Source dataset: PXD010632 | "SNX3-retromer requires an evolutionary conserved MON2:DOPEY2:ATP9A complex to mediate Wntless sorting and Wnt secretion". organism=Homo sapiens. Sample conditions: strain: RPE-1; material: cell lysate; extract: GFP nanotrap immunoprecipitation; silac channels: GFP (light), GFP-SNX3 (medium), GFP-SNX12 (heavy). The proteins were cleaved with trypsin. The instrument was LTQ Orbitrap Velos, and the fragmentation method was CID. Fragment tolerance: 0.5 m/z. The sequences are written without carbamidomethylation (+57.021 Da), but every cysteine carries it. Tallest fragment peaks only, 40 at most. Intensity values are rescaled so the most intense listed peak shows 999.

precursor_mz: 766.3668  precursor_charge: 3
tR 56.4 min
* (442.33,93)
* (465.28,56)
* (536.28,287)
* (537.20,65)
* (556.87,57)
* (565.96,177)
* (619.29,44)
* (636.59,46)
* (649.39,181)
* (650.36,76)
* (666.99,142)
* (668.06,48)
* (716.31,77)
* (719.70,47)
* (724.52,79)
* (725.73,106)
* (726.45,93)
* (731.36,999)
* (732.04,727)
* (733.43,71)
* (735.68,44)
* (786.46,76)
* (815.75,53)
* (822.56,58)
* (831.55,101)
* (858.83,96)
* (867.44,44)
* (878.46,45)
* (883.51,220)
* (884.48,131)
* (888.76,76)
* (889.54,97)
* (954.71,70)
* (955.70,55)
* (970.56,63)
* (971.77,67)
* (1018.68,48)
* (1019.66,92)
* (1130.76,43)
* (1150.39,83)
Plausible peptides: {"QMEK[+4.0251]DETVSDCSPHIANIGR[+6.0201]": "confident, 99%"}
Calculated monoisotopic mass: 2296.0821 Da | Precursor error: -1.5 ppm | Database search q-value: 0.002 | Organism: Homo sapiens | Residues whose order the peaks leave open: Q1-M2, E3-D5, E6-T7, S9-D10, N17-R20
Assigned peaks: 442.33 is y8^2 | 465.28 is y4 | 536.28 is y5 | 537.20 is y5 isotope | 565.96 is y10^2 | 619.29 is b5-17 | 649.39 is y6 | 650.36 is y6 isotope | 666.99 is y12^2 | 716.31 is y13^2 | 786.46 is y7 | 831.55 is y15^2 | 883.51 is y8 | 884.48 is y8 isotope | 970.56 is y9 | 1019.66 is y18^2 | 1130.76 is y10